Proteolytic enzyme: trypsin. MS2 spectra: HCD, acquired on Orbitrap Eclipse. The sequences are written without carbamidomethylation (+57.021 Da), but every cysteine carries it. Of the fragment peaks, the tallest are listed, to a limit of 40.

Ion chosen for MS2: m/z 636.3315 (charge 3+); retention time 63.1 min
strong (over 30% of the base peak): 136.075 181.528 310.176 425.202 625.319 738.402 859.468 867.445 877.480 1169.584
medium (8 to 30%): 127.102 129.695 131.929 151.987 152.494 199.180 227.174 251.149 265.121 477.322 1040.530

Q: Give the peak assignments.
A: 310.176 (y_2 +YK) | 425.202 (y_3 +D) | 625.319 (y_5 +SI) | 738.402 (y_6 +I) | 867.445 (y_7 +E) | 227.174 (b_2 +LI) | 477.322 (b_4 +LH) | 877.480 (b_8) | 1169.584 (b_10 +YE) | 859.468 (b_8-H2O) | 199.180 (a_2) | 251.149 (internal LH) | 265.121 (internal TY) | 136.075 (imm. Y)

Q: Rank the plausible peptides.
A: LILHPDSTYEISIDYK (high)

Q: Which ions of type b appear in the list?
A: b2, b4, b8 and b10.

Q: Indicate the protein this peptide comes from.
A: Calnexin (A0A0K2V3Q3), residues 232 to 247.

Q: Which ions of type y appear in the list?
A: y2, y3, y5, y6 and y7.

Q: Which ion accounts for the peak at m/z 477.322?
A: The peak at m/z 477.322 is b_4: the first 4 residues (LILH), charge 1+.